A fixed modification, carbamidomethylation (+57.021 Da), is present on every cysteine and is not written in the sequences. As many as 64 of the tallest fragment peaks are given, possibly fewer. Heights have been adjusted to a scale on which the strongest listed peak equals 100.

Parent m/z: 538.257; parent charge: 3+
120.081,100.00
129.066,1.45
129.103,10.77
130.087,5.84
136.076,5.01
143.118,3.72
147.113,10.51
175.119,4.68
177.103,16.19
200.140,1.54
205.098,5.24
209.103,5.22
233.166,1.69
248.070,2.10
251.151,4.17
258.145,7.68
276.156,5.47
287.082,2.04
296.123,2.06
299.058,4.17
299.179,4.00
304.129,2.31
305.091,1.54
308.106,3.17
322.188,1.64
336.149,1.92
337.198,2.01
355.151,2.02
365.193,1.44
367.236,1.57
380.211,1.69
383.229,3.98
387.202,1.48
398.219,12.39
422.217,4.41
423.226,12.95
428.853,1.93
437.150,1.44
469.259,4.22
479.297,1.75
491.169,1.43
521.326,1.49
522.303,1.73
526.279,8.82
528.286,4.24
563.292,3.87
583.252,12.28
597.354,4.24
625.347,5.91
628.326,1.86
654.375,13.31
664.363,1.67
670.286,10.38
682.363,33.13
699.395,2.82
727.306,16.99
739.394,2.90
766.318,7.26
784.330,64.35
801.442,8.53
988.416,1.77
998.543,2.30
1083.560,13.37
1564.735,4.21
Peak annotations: 147.113 is y1; 276.156 is y2; 423.226 is y3; 583.252 is y4; 670.286 is y5; 727.306 is y6; 784.330 is y7; 988.416 is y9; 398.219 is b3; 469.259 is b4; 526.279 is b5; 625.347 is b6; 682.363 is b7; 129.103 is y1-H2O; 130.087 is y1-NH3; 258.145 is y2-H2O; 355.151 is y6-H2O^2; 766.318 is y7-H2O; 380.211 is b3-H2O; 664.363 is b7-H2O; 233.166 is a2; 597.354 is a6; 654.375 is a7; 129.066 is int(AG); 177.103 is int(GF-CO); 205.098 is int(GF); 209.103 is int(HA); 248.070 is int(SC); 251.151 is int(LH); 287.082 is int(GSC-H2O); 305.091 is int(GSC); 308.106 is int(CF); 322.188 is int(LHA); 365.193 is int(HAGV); 437.150 is int(CFE); 120.081 is F immonium
Leading candidate: FLHAGVGFGGSCFEK [0.99]
PTMs: only the fixed ones; Formula: C74H105N19O20S; Calculated monoisotopic mass: 1611.7504 Da; Intensity explained: 81%; Cleavages seen: 12 of 14; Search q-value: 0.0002; Neutral mass: 1611.749 Da

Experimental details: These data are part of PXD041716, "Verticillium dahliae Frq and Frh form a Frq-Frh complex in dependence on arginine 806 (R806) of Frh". Sample origin: Verticillium dahliae JR2. Sample details: strain: JR2; material: mycelium; medium: simulated xylem medium; time: 2 days; extract: GFP pull-down eluate. The peptides result from digestion with trypsin. Acquisition was done on Q Exactive HF. Fragments with a clear isotope pattern were recalculated as singly charged ions.